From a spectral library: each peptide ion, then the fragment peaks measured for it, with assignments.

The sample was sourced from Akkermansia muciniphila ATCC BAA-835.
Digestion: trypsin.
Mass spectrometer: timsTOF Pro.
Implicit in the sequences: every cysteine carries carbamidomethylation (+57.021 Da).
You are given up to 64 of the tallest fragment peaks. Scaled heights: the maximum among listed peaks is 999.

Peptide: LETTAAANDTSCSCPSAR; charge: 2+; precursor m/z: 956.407
306.155	14	?
427.221	27	b(4)-H2O
428.219	20	?
428.245	17	?
430.237	126	y(4)
432.245	16	?
443.194	13	?
445.225	17	b(4)
498.252	46	b(5)-H2O
516.259	32	b(5)
517.270	23	?
543.106	14	?
551.277	19	?
559.314	19	?
569.254	18	?
569.295	14	b(6)-H2O
587.296	80	b(6)
589.308	23	?
590.258	54	y(5)
591.279	17	?
597.307	15	?
624.248	17	?
628.060	17	?
628.266	16	?
640.325	45	b(7)-H2O
641.292	17	?
643.344	16	?
658.337	76	b(7)
677.301	34	y(6)
677.323	19	?
688.294	12	?
725.793	16	y(14)-NH3(2+)
727.354	16	?
772.377	64	b(8)
776.317	19	y(15)-NH3(2+)
784.807	32	y(15)(2+)
785.330	28	?
816.349	13	?
818.828	16	?
837.332	59	y(7)
870.408	20	?
889.414	13	?
902.664	13	?
906.342	12	y(8)-H2O
912.377	22	?
924.367	16	y(8)
935.376	19	?
938.412	15	?
940.395	13	?
944.460	16	?
947.399	68	prec-H2O(2+)
958.857	14	?
989.458	22	?
1010.370	19	?
1025.381	12	?
1035.395	12	?
1058.738	13	?
1065.534	16	?
1075.487	12	b(11)
1140.436	15	y(10)
1397.558	14	?
1669.697	44	y(16)
1894.788	102	?
1911.816	999	prec
Certainty: near certain

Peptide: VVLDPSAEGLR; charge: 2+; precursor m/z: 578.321
171.148	47	a(2)
199.145	28	b(2)
245.135	20	?
312.224	20	b(3)
337.232	21	?
345.225	28	y(3)
358.201	19	?
361.154	15	?
385.152	15	?
385.176	59	?
402.195	16	?
427.140	21	?
427.252	73	b(4)
442.152	23	?
448.183	30	?
453.198	16	?
471.773	25	?
485.164	21	?
486.256	17	?
509.274	16	?
518.213	19	?
519.229	16	?
520.156	22	?
520.730	16	?
521.257	15	?
531.226	24	?
545.298	43	y(5)
548.750	23	?
556.250	27	?
557.247	23	?
560.763	16	?
565.312	15	?
570.239	18	?
589.331	28	?
614.358	20	?
632.333	81	y(6)
645.320	17	?
677.327	15	?
687.350	15	?
693.284	25	?
695.877	17	?
704.396	23	?
706.425	18	?
711.379	21	y(7)-H2O
712.349	17	y(7)-NH3
715.435	17	?
729.360	46	?
729.387	999	y(7)
744.408	16	?
759.901	18	?
763.394	15	?
783.431	17	?
803.484	20	?
814.339	15	?
844.381	20	?
844.413	430	y(8)
882.495	27	?
925.411	16	?
957.493	367	y(9)
958.470	15	?
1057.572	19	?
1155.507	139	?
1155.637	135	prec
1156.465	109	?
Certainty: near certain

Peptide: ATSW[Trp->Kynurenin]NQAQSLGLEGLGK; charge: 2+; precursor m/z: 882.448
204.133	39	y(2)
263.106	38	?
277.150	17	?
278.114	44	int SW[Trp->Kynurenin]
317.219	28	y(3)
374.237	109	y(4)
443.264	13	?
450.199	53	b(4)
452.151	12	?
468.238	13	?
484.215	13	?
485.270	21	y(5)-H2O
486.169	13	?
499.286	12	?
503.281	139	y(5)
520.215	15	int SW[Trp->Kynurenin]NQ
521.232	12	?
527.273	18	?
536.237	19	?
546.233	17	b(5)-H2O
552.233	16	?
564.240	106	b(5)
566.234	12	?
591.249	25	?
616.363	34	y(6)
632.274	12	?
643.324	13	?
657.259	22	?
657.861	12	?
673.384	245	y(7)
675.274	45	b(6)-NH3
676.399	18	?
692.296	129	b(6)
745.318	78	b(7)-H2O
763.331	73	b(7)
786.467	81	y(8)
818.358	12	?
852.361	15	?
856.344	15	?
861.381	26	?
872.449	17	?
873.375	28	b(8)-H2O
873.500	177	y(9)
891.391	83	b(8)
961.395	13	b(9)-NH3
984.530	24	y(10)-NH3
1001.562	133	y(10)
1055.548	22	?
1072.599	56	y(11)
1200.635	18	?
1314.704	28	y(13)
1316.704	16	?
1390.656	14	b(13)
1504.771	69	y(14)
1555.770	48	?
1573.766	31	?
1573.801	16	y(15)-H2O
1591.796	142	y(15)
1660.811	29	?
1693.849	48	?
1711.818	22	?
1727.861	97	?
1745.867	278	?
1763.887	999	prec
Certainty: very likely

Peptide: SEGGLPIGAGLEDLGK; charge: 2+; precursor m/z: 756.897
217.081	17	b(2)
228.136	17	?
228.172	13	?
285.142	15	?
297.156	12	?
299.139	11	?
313.113	25	b(4)-H2O
317.220	15	y(3)
331.123	130	b(4)
339.164	13	?
339.206	17	?
353.186	11	?
357.176	25	int EGGL
398.204	73	?
399.188	33	?
408.189	27	?
416.214	316	a(5)
426.200	130	b(5)-H2O
432.244	72	y(4)
444.207	414	b(5)
448.219	10	?
472.192	10	?
488.211	12	?
512.267	29	?
523.250	19	b(6)-H2O
541.262	62	b(6)
543.262	10	?
561.285	28	y(5)
566.330	11	?
568.276	11	?
591.839	18	y(12)(2+)
592.343	22	y(12)(2+)+i
592.832	16	?
626.351	39	a(7)
635.262	15	?
637.334	10	?
648.858	58	y(14)(2+)
654.342	77	b(7)
656.307	16	?
674.368	23	y(6)
685.313	11	?
707.365	12	?
711.365	31	b(8)
714.805	11	?
719.368	16	?
730.369	10	?
731.389	118	y(7)
733.381	12	?
734.850	13	?
747.844	27	?
753.369	32	?
782.392	72	b(9)
802.422	32	y(8)
841.435	15	y(9)-H2O
859.415	15	?
859.446	230	y(9)
866.453	16	?
923.477	21	?
972.535	19	y(10)
1069.588	999	y(11)
1493.775	66	?
1512.787	711	prec
1515.725	70	?
1515.792	50	?
Certainty: near certain